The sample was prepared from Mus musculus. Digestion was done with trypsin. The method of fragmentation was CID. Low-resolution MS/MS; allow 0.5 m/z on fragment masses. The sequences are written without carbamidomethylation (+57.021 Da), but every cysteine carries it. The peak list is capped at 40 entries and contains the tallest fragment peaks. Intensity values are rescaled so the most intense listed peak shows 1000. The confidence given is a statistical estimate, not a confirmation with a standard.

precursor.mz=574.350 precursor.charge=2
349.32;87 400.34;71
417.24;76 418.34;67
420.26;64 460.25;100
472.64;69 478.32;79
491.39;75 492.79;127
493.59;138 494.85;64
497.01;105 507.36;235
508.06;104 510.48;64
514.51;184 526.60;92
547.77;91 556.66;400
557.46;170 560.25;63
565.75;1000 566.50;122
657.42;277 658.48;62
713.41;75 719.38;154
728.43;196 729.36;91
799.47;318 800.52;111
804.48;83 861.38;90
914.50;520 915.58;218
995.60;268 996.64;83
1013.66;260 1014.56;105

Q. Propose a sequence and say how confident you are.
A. K(+6)VDAAANQGK(+6)K(+6) (confidence 0.99)

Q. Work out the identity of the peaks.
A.
657.42 y6
728.43 y7
799.47 y8
400.34 y8^2+
914.50 y9
1013.66 y10
507.36 y10^2+
349.32 b3
420.26 b4
491.39 b5
804.48 b8
861.38 b9
995.60 b10
565.75 parent-H2O^2+
729.36 y7 iso1
800.52 y8 iso1
915.58 y9 iso1
996.64 b10 iso1
1014.56 y10 iso1